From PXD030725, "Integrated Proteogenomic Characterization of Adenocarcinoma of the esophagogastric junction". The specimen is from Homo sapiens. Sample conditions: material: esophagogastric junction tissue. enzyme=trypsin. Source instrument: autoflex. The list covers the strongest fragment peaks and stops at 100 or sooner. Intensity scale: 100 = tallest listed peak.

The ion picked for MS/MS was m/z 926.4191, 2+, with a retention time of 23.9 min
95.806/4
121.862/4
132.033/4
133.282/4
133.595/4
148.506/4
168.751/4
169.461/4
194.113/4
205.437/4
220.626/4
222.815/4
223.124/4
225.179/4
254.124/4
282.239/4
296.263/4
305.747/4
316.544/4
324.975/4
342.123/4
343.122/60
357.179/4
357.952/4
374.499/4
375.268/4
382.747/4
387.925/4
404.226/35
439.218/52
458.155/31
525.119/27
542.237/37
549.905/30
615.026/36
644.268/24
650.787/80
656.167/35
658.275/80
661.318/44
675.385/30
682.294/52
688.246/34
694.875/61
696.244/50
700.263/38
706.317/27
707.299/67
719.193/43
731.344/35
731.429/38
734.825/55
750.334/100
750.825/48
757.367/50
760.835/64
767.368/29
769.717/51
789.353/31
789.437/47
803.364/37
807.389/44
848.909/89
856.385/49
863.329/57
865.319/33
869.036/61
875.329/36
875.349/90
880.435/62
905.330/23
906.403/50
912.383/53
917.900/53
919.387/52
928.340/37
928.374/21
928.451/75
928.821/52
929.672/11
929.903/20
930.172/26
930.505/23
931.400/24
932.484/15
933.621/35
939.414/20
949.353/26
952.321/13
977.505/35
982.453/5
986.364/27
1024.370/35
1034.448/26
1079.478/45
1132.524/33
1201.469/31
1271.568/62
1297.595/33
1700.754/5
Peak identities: no assignments
Proposed peptide: unknown
Observed mass: 1850.824 Da